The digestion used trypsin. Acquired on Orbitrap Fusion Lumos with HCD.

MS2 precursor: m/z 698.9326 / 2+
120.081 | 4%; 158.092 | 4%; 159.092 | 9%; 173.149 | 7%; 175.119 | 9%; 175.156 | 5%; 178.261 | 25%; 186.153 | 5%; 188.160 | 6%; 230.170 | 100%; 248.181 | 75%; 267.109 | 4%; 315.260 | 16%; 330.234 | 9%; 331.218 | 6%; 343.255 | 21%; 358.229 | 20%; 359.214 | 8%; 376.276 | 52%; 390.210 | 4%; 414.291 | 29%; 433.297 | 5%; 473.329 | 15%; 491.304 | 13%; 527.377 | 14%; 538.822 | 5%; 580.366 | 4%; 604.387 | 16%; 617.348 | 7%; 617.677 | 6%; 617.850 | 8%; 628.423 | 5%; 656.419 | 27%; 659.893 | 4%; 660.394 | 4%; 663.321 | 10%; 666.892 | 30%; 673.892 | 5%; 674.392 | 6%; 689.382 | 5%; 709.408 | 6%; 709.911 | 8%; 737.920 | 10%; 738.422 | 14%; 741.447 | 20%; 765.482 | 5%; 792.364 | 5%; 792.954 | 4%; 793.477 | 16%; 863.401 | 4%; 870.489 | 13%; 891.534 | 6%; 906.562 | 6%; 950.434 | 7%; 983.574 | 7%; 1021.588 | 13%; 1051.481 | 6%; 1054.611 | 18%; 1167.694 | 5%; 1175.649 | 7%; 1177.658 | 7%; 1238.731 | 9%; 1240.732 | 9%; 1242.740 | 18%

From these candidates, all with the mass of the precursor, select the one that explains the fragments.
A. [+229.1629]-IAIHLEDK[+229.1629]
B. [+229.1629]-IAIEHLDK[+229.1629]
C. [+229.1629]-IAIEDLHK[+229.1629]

B

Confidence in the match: 0.99
Peaks accounted for: intact tag 230.170, a1 315.260, b1 343.255, y1 376.276, b2 414.291, y2 491.304, b3 527.377, y3 604.387, a4 628.423, b4 656.419, y4 741.447, a5 765.482, b5 793.477, y5 870.489, b6 906.562, y6 983.574, b7 1021.588, y7 1054.611